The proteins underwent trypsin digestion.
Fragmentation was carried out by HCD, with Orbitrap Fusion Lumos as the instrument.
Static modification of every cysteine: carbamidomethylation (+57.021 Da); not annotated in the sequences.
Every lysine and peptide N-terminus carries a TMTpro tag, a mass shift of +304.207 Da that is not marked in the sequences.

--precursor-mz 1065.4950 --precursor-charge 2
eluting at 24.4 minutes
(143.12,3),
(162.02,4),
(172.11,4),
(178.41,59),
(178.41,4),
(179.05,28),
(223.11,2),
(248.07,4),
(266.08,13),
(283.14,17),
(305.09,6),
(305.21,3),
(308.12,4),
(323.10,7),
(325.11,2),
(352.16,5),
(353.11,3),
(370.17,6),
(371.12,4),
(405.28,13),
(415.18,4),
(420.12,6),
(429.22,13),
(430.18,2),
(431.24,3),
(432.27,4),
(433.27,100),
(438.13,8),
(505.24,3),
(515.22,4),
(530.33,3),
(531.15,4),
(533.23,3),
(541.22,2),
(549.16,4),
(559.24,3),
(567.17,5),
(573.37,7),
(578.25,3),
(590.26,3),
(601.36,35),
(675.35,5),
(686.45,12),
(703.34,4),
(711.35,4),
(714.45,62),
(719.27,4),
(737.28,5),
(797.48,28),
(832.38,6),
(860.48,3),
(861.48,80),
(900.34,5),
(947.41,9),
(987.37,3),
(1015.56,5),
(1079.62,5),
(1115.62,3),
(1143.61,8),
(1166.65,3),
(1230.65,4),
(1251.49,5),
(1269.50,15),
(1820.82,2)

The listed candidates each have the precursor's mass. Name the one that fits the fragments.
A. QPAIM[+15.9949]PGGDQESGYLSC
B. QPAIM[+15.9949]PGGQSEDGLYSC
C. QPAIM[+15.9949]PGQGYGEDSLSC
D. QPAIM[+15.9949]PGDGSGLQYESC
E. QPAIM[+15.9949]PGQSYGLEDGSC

Which one? E, QPAIM[+15.9949]PGQSYGLEDGSC. Matched b and y ions: 9 for A, 9 for B, 11 for C, 9 for D and 17 for E.

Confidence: very strong
Assigned peaks:
179.05: y(1)
248.07: y(2)-H2O
266.08: y(2)
283.14: int(PGQ)
305.09: y(3)-H2O
305.21: tag ion
308.12: int(SYG)
323.10: y(3)
370.17: int(PGQS)
405.28: a(1)
415.18: int(GLED)
420.12: y(4)-H2O
429.22: int(PAIM[+15.9949])
430.18: int(M[+15.9949]PGQ)
433.27: b(1)
438.13: y(4)
530.33: b(2)
533.23: int(PGQSY)
549.16: y(5)-H2O
567.17: y(5)
573.37: a(3)
590.26: int(PGQSYG)
601.36: b(3)
686.45: a(4)
714.45: b(4)
719.27: y(7)-H2O
737.28: y(7)
797.48: b(5)-CH4SO
861.48: b(5)
900.34: y(8)
987.37: y(9)
1015.56: b(7)
1079.62: b(8)-CH4SO
1115.62: a(8)
1143.61: b(8)
1166.65: b(9)-CH4SO
1230.65: b(9)
1251.49: y(12)-H2O
1269.50: y(12)